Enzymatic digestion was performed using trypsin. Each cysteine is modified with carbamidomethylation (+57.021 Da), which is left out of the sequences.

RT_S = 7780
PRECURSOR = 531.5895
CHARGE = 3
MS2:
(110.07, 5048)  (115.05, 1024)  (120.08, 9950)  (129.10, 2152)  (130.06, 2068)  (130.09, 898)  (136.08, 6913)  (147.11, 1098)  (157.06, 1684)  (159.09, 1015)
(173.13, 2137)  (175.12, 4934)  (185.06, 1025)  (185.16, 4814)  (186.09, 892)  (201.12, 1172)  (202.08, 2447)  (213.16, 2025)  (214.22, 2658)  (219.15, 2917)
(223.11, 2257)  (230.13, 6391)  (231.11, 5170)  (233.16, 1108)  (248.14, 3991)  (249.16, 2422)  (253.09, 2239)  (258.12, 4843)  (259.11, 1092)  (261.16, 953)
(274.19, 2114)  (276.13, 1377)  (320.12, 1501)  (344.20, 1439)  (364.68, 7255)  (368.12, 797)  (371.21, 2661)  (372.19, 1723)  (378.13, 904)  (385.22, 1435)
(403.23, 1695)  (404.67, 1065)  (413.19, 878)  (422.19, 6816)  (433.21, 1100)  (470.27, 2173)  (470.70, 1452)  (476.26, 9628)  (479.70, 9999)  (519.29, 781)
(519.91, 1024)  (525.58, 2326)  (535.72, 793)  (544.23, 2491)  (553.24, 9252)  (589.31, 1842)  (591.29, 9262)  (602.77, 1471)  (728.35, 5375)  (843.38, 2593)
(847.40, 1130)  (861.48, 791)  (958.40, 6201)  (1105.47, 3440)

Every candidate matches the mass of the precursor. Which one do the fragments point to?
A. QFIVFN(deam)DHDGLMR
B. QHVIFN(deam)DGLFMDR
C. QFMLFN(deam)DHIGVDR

Candidate A, QFIVFN(deam)DHDGLMR.

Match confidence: very high
Labelled peaks:
* 479.70 = y8++
* 120.08 = imm(F)
* 476.26 = y4
* 591.29 = y5
* 553.24 = y9++
* 364.68 = y6++
* 422.19 = y7++
* 958.40 = y8
* 728.35 = y6
* 110.07 = imm(H)
* 175.12 = y1
* 258.12 = b2-H2O
* 185.16 = internal IV-CO
* 248.14 = a2
* 1105.47 = y9
* 371.21 = b3-H2O
* 843.38 = y7
* 544.23 = y9-H2O++
* 525.58 = precursor-H2O+++
* 253.09 = internal DH
* 470.27 = b4-H2O
* 213.16 = internal IV
* 372.19 = b3-NH3
* 602.77 = y10++
* 470.70 = y8-H2O++
* 276.13 = b2
* 847.40 = b7-H2O
* 233.16 = internal FI-CO
* 259.11 = b2-NH3
* 261.16 = internal FI
* 378.13 = internal FN(deam)D
* 413.19 = y7-H2O++
* 368.12 = internal N(deam)DH